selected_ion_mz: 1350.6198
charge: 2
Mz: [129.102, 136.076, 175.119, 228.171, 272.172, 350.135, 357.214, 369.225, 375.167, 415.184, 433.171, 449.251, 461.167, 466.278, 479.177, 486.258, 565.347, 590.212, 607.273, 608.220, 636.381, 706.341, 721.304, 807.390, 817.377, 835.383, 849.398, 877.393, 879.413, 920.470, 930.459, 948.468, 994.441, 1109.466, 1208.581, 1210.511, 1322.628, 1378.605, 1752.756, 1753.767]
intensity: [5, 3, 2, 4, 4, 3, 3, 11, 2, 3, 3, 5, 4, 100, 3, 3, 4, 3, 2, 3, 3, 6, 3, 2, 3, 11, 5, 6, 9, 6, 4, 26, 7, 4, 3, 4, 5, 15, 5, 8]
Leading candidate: VKEEGYELPYNPATDDY[+79.9663]AVPPPR, 99%
Modified residues: phosphorylation on Y17
Matched intensity: 88%
Observed mass: 2699.225 Da
Residues the ladder does not order: V1-K2, G5-Y6, P9-Y10, P12-A13
Peak identities:
466.278: y4
948.468: b8
1378.605: y12
369.225: y3
835.383: b7
879.413: y7
1753.767: y15+i
994.441: y8
920.470: a8
706.341: b6
1322.628: b11
1752.756: y15
449.251: y4-NH3
930.459: b8-H2O
1109.466: y9
565.347: y5
1210.511: y10
272.172: y2
228.171: b2
486.258: b4
357.214: b3
636.381: y6
1208.581: b10
136.076: imm(Y)
817.377: b7-H2O
479.177: internal EEGY
350.135: internal EGY
807.390: a7
175.119: y1
375.167: internal PYN

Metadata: The sample: run type: standard; material: synthetic phosphopeptide library; library pool: 4. Origin: chemical peptide synthesis.